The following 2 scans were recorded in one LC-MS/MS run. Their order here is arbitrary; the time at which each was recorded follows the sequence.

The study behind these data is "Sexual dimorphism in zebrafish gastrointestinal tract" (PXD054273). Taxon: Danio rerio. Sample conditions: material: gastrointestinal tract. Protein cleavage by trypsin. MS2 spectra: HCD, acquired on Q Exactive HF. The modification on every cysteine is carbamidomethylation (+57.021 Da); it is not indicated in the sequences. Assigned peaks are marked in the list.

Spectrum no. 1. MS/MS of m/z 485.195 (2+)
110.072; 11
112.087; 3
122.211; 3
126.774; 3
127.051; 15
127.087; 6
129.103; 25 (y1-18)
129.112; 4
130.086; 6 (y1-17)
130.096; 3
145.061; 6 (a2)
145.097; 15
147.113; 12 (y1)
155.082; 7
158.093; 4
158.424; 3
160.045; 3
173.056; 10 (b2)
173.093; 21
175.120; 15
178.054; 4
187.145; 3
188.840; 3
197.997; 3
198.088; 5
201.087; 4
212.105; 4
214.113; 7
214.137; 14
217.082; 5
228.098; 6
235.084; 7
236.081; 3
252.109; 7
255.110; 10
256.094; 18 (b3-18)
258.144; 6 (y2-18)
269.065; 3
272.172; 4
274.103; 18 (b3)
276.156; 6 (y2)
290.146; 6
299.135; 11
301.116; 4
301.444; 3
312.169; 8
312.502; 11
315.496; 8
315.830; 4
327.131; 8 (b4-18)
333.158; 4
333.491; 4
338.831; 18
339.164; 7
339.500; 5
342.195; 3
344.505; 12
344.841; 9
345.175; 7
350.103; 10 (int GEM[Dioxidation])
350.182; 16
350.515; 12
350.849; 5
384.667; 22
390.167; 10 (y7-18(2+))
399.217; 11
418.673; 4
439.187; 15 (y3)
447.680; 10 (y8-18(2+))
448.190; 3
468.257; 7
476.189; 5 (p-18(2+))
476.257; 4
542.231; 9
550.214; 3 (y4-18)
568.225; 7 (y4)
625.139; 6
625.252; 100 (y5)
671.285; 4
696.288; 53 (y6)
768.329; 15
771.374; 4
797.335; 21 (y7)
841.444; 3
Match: GDTAGEM[Dioxidation]EK [highly likely]
Elution time: 5.2 minutes

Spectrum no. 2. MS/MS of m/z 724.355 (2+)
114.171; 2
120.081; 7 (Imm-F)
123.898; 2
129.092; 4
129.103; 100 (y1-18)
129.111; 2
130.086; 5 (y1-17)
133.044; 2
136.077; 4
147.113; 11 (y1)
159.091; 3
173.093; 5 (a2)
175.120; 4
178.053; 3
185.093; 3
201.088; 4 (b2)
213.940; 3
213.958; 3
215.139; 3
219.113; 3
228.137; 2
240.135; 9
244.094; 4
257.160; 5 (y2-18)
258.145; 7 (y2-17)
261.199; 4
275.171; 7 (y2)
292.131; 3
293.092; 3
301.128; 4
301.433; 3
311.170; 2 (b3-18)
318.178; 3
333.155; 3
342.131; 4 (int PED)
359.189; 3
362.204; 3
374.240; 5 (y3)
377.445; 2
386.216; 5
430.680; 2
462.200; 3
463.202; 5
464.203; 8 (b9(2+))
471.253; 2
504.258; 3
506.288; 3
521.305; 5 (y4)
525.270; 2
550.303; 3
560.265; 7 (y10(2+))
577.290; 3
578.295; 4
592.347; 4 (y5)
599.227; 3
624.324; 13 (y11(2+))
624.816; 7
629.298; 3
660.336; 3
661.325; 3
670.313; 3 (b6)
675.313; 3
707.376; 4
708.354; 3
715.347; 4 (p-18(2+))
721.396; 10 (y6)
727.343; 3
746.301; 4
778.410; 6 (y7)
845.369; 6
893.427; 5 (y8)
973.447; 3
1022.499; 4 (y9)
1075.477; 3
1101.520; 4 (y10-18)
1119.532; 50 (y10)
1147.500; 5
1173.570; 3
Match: AEKPEDGEAFVQK [almost certain]
Elution time: 13.7 minutes